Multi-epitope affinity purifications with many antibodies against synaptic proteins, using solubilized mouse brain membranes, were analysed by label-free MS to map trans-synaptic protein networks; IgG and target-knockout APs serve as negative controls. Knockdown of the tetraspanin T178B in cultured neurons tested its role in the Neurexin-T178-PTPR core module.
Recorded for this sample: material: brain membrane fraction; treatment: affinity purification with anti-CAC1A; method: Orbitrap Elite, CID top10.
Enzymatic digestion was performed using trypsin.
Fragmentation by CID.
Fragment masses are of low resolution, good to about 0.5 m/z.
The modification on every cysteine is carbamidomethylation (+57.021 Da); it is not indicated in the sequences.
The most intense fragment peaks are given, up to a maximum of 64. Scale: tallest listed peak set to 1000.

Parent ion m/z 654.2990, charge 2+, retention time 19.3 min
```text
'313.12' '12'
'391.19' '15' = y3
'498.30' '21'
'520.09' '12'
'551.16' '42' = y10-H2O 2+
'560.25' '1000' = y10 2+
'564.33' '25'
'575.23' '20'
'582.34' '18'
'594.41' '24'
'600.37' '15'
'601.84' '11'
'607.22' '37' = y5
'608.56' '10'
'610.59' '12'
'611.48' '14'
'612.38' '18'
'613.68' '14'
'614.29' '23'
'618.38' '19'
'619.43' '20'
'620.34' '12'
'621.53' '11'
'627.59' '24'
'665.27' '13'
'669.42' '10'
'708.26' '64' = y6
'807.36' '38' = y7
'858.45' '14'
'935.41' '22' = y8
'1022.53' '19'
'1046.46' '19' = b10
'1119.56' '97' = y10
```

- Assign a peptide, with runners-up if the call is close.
  STPSQVTSEEKD (confidence 99%)

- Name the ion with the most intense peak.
  The peak at m/z 560.25 is assigned to y10 2+, which represents the last 10 residues (PSQVTSEEKD), charge 2+.

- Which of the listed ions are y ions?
  y3, y5, y6, y7, y8 and y10.

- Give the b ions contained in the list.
  b10.